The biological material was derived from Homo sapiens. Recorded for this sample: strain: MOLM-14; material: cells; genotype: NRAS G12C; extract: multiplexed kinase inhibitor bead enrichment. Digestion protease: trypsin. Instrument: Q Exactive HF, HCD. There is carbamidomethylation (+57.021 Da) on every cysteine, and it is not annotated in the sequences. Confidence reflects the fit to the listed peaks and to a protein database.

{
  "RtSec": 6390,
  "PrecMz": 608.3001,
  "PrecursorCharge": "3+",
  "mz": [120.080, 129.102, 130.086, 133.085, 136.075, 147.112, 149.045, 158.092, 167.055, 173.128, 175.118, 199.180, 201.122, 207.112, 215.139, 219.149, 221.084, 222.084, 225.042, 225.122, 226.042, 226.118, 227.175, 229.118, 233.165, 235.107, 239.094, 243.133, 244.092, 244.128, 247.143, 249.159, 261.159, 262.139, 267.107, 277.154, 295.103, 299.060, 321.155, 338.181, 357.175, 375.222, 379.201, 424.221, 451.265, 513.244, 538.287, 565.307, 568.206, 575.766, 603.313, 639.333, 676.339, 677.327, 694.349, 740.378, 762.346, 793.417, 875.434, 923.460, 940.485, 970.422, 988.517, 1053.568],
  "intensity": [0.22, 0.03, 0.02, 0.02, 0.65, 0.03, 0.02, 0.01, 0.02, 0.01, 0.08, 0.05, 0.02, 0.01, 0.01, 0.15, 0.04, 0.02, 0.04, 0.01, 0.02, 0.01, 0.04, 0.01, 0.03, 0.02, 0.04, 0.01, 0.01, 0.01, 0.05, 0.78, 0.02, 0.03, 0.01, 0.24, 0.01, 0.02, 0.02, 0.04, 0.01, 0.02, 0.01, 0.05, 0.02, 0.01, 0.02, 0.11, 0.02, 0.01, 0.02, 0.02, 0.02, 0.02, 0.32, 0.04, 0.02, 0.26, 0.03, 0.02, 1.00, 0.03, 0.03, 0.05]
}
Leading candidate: VFEHVDQDLTTYLDK (very high, 99%)
Molecular formula: C82H123N19O28
Calculated monoisotopic mass: 1821.8785 Da
Precursor error: -0.0 ppm
Bond coverage: 9 of 14
Protein: Cyclin-dependent kinase 6 (CDK6, Q00534)
Taxon: Homo sapiens
Cleavage: one end was not made by the enzyme
Stretches of unproven order: V1-F2, E3-H4, V5-D8
Peaks accounted for:
* 147.112 = y1
* 262.139 = y2
* 375.222 = y3
* 538.287 = y4
* 639.333 = y5
* 740.378 = y6
* 247.143 = b2
* 513.244 = b4
* 970.422 = b8
* 129.102 = y1-18
* 130.086 = y1-17
* 244.128 = y2-18
* 219.149 = a2
* 357.175 = QDL internal
* 120.080 = imm F
* 136.075 = imm Y